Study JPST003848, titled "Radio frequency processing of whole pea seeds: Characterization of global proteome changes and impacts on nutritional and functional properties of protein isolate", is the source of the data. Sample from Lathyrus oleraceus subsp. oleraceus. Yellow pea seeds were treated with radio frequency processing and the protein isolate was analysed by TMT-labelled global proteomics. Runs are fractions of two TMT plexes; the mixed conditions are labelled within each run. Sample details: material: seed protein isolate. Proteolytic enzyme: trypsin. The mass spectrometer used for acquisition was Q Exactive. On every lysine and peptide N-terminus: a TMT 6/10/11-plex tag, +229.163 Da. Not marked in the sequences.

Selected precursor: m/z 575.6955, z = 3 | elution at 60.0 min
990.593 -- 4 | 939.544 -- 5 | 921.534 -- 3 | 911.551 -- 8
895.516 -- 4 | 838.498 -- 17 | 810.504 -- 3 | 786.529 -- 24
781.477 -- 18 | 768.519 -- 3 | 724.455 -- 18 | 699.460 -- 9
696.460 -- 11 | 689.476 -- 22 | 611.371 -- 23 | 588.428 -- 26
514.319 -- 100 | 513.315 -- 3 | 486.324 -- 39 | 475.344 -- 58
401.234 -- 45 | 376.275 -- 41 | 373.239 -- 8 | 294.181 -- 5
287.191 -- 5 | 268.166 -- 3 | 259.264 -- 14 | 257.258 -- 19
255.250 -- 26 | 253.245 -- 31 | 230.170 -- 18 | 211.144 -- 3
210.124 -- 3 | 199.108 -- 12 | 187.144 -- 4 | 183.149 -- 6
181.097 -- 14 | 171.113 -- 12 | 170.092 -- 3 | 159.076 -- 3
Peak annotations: 159.076 int GT | 171.113 int LG | 181.097 int TP-H2O | 183.149 int LP-CO | 199.108 int TP | 211.144 int LP | 230.170 tag ion | 268.166 int PLG | 287.191 b1 | 373.239 a2 | 376.275 y1 | 401.234 b2 | 475.344 y2 | 486.324 a3 | 514.319 b3 | 588.428 y3 | 611.371 b4 | 689.476 y4 | 696.460 a5 | 724.455 b5 | 768.519 y5-H2O | 781.477 b6 | 786.529 y5 | 810.504 a7 | 838.498 b7 | 911.551 a8 | 921.534 b8-H2O | 939.544 b8
Leading candidate: GNLPLGGTPTIVK (very high)
Calculated monoisotopic mass: 1724.0602 Da
Explained intensity: 82%
Protein match: protein disulfide-isomerase (KIW84_020884, A0A9D4Y8K6)
Precursor neutral mass: 1724.065 Da
Stretches of unproven order: none